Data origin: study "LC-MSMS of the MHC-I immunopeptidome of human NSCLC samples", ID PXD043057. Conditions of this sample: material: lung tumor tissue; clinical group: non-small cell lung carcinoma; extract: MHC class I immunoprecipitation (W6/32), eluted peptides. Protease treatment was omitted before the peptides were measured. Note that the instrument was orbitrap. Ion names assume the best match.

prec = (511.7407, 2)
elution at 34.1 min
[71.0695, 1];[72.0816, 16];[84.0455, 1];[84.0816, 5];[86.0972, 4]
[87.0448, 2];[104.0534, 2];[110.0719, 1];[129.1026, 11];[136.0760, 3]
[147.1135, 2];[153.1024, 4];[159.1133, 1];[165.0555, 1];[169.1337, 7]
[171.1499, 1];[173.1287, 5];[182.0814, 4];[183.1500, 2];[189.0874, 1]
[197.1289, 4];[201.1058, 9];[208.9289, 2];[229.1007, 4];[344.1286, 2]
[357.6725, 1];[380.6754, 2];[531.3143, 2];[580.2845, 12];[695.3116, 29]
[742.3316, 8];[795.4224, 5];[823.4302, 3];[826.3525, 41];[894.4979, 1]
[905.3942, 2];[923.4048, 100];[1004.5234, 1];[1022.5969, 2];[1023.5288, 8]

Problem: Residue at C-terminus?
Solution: Residue: tyrosine (Y).

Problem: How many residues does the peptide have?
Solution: The peptide is 9 residues long.

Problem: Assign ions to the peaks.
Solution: imm. V = 72.0816; imm. M = 104.0534; imm. Y = 136.0760; a2 = 169.1337; y1 = 182.0814; b2 = 197.1289; int PM-CO = 201.1058; int PM = 229.1007; int PMD = 344.1286; y5 = 580.2845; y6 = 695.3116; y7 = 826.3525; y8-H2O = 905.3942; y8 = 923.4048

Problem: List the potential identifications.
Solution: VPMDGRNAY, 99%

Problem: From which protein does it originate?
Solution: Polyprenal reductase (SRD5A3, Q9H8P0), residues 181 to 189.

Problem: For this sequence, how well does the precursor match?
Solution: The m/z should be 511.7398 in theory, so the error is +1.7 ppm.

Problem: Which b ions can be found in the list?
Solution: b2.